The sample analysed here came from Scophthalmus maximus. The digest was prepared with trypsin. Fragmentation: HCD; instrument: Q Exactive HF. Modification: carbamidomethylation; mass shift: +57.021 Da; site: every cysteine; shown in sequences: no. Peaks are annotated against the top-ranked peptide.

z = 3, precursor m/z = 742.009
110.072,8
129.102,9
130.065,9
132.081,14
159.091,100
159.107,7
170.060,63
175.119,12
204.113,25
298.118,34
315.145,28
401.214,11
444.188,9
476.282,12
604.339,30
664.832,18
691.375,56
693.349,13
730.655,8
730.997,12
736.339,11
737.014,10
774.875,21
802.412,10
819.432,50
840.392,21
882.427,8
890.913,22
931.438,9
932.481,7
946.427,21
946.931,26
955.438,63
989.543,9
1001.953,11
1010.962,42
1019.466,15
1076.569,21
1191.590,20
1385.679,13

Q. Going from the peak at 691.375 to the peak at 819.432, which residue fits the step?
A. The gap amounts to 128.057; the matching residue is glutamine (Q) at residue mass 128.059.

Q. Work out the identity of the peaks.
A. {"y1": 175.119, "y4": 476.282, "y6": 604.339, "y7": 691.375, "y8": 819.432, "y10": 989.543, "y11": 1076.569, "y12": 1191.590, "y13^2": 664.832, "y14": 1385.679, "y14^2": 693.349, "y15^2": 774.875, "y16^2": 840.392, "y17^2": 890.913, "y18^2": 955.438, "y19^2": 1019.466, "b2": 315.145, "b3": 444.188, "y8-NH3": 802.412, "y8-H2O^2": 401.214, "y18-H2O^2": 946.427, "y18-NH3^2": 946.931, "y19-NH3^2": 1010.962, "b2-NH3": 298.118, "precursor-NH3^3": 736.339, "immonium H": 110.072, "immonium W": 159.091}

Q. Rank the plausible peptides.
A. WQETMYGHDSGIQSGATTVR
How sure: high, 99%

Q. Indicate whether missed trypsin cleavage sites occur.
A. Missed cleavages: none.

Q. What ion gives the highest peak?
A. That's immonium W at m/z 159.091, in other words the immonium ion of tryptophan.

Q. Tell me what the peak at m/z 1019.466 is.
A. The identity of the m/z 1019.466 peak is y19^2: the last 19 residues (QETMYGHDSGIQSGATTVR), charge 2+.